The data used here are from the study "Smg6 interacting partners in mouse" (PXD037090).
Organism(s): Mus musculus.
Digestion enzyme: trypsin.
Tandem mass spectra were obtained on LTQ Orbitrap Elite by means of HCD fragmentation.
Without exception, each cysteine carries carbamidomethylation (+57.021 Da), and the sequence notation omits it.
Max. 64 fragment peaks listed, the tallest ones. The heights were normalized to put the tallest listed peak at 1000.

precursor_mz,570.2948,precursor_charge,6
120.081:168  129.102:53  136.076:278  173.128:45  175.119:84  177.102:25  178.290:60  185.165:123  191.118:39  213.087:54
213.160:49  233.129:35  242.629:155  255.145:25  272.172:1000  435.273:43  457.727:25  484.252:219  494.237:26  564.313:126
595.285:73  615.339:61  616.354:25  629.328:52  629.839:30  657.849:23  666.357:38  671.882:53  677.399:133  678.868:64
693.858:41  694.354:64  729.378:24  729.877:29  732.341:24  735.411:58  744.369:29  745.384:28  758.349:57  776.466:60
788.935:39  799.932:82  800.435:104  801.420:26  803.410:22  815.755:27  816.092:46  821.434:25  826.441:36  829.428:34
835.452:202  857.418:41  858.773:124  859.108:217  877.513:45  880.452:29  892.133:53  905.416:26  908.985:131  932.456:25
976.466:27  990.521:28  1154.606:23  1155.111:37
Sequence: VITFHKKEPFELEAFYTNLHEVPYPDPR - 99%
Chemical formula: C162H234N38O44
Calculated mass: 3415.7241 Da
Precursor mass error: +0.3 ppm
Share of listed intensity explained: 67%
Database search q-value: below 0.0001
Protein match: Heat shock 70 kDa protein 4L (Hspa4l, P48722)
Residues: 431-458
Neutral mass: 3415.725 Da
Annotation: 120.081 imm. F, 136.076 imm. Y, 175.119 y1, 185.165 a2, 213.087 internal PD, 213.160 b2, 242.629 y4++, 255.145 y2-NH3, 272.172 y2, 484.252 y4, 494.237 internal NLHE, 678.868 b11++, 735.411 b12++, 744.369 y6, 799.932 b13++, 800.435 b13++ isotope, 815.755 b20+++, 816.092 b20+++ isotope, 826.441 b14-H2O++, 835.452 b14++, 858.773 b21+++, 859.108 b21+++ isotope, 908.985 b15++, 990.521 b16++, 1154.606 b19++, 1155.111 b19++ isotope